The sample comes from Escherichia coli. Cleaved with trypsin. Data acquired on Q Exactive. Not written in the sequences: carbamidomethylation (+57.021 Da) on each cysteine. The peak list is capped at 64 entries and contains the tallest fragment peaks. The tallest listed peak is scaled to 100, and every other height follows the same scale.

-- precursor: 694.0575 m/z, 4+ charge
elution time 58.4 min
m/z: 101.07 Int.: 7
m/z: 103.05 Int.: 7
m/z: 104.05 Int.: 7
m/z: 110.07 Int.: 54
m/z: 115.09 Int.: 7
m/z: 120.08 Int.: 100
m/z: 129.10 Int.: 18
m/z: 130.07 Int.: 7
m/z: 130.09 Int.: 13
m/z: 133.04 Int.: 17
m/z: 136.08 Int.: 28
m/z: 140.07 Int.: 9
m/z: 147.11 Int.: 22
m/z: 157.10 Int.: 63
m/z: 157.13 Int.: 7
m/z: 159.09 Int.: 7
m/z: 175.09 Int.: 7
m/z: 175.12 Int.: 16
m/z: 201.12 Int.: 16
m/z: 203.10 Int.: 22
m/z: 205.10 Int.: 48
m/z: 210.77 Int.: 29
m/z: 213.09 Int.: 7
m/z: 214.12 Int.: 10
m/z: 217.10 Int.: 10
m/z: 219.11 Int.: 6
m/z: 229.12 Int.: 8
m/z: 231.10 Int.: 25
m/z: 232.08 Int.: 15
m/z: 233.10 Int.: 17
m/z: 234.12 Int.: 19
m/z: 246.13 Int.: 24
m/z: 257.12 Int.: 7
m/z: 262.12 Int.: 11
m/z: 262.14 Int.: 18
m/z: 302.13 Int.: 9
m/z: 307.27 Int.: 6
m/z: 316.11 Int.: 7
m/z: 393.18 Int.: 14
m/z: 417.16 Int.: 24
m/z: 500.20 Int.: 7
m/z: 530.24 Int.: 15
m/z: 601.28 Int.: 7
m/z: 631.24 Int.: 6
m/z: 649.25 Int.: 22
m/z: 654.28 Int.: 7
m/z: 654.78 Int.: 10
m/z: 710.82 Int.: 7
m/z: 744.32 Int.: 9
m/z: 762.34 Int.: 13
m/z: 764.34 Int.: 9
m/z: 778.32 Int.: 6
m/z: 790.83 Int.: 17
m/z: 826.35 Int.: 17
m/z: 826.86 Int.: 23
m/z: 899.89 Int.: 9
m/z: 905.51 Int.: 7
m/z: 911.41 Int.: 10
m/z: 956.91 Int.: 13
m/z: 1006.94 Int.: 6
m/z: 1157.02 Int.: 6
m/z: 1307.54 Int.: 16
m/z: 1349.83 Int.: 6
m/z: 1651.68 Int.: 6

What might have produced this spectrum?
TMTEADIVNFACLSGDHFYAHMDK, probability 99%

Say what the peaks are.
imm F 120.08, imm H 110.07, a2 205.10, imm Y 136.08, int. TE 231.10, int. TEAD 417.16, y14++ M+1 826.86, y1 147.11, int. TE-CO 203.10, b6 649.25, int. NF-CO 234.12, y1-H2O 129.10, y2 262.14, b2 233.10, y13++ 790.83, y14++ 826.35, imm C(cam) 133.04, int. LS 201.12, y11 1307.54, int. AC 232.08, y4 530.24, y3 393.18, y1-NH3 130.09, y16++ 956.91, b7 762.34, int. NF 262.12, y7 911.41, int. VN 214.12, y11++ M+1 654.78, b7-H2O 744.32, y15++ 899.89, int. TEA 302.13, y6 764.34, int. DI 229.12, y11++ 654.28, int. EAD 316.11, y12++ 710.82, imm M 104.05, y5 601.28, int. TE-H2O 213.09, b6-H2O 631.24, int. FA 219.11

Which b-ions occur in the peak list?
b2, b6 and b7.

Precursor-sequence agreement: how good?
theoretical_mz=694.0568; error=+1.0 ppm.

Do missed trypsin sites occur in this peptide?
The peptide contains none.

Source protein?
Bifunctional protein PaaZ (paaZ, P77455), residues 546 to 569.